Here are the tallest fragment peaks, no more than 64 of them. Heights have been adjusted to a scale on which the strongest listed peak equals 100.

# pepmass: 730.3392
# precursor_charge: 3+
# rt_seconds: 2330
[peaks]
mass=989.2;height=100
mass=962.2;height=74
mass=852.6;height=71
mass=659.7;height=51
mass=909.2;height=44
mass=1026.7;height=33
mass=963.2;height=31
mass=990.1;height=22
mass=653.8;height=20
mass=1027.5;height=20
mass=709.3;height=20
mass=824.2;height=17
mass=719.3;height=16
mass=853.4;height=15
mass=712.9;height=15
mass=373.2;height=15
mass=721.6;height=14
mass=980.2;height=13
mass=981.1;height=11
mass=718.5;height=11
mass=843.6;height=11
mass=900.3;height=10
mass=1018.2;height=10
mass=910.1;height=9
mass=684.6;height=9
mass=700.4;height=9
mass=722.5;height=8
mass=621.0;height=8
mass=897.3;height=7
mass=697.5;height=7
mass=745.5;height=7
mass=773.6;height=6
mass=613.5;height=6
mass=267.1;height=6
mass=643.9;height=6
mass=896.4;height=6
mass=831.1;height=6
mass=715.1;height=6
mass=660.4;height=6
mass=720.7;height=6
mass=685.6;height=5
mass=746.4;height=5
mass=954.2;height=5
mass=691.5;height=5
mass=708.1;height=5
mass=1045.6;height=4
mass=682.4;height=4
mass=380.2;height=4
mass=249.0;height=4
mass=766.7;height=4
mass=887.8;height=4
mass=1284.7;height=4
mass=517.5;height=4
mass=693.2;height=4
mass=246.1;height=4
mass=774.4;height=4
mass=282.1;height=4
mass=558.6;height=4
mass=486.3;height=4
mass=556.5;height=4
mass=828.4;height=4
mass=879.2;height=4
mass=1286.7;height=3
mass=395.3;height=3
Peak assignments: {"y11": 1286.7, "y11^2": 643.9, "y13^2 +C[Carbamidomethyl]V": 773.6, "y14^2 +T": 824.2, "y15^2 +G": 852.6, "y16^2 +L": 909.2, "y17^2 +C[Carbamidomethyl]": 989.2, "y17^3": 659.7, "y18^2 +L": 1045.6, "b3 +VLC[Carbamidomethyl]": 373.2, "b4 +L": 486.3, "y12-H2O^2": 684.6, "y15-H2O^2": 843.6, "y17-H2O^2": 980.2, "y17-H2O^3": 653.8, "b13-H2O^2": 712.9}
Ranking: {"VLC[Carbamidomethyl]LGTC[Carbamidomethyl]VGHVDMTEDQVR": "99%"}
Chemical formula: C89H149N27O31S3; Calculated monoisotopic mass: 2188.0075 Da; Intensity explained: 45%; Bonds covered: 7 of 18; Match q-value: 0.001; Protein match: Ribosomal protein (Tb10.05.0220, Q383V8); Taxon: Trypanosoma brucei; Neutral mass: 2187.996 Da

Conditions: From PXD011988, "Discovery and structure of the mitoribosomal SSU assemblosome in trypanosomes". The sample under study is from Trypanosoma brucei brucei TREU927. Recorded for this sample: strain: TREU927; material: affinity-purified mitoribosomal small subunit assembly intermediate. The enzyme used for digestion was trypsin. MS instrument: LTQ Orbitrap Elite. Fragment masses are of low resolution, good to about 0.5 m/z.